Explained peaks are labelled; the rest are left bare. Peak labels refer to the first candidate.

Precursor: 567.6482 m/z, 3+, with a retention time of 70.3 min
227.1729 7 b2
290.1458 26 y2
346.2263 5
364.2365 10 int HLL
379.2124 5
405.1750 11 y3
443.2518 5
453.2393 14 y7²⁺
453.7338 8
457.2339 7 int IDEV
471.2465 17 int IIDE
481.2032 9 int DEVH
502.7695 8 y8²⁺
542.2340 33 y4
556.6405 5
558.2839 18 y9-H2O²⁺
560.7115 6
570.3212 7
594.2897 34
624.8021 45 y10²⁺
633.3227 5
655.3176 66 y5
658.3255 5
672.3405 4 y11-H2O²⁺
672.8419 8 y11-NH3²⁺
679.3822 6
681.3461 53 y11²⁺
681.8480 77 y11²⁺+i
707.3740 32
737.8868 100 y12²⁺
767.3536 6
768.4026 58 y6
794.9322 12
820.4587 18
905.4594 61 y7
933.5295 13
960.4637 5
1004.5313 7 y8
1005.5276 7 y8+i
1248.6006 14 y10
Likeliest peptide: LIIIDEVHLLHDDR
Match probability: 0.50
Other candidates: LIILDEVHLLHDDR (0.50)
Mass alone cannot separate the I and L versions.
Measured neutral mass: 1699.923 Da

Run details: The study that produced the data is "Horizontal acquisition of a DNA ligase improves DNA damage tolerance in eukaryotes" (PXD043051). Species of origin: Adineta vaga. Sample conditions: material: whole animal soluble protein extract. Proteolysis: trypsin. The instrument used was timsTOF Pro.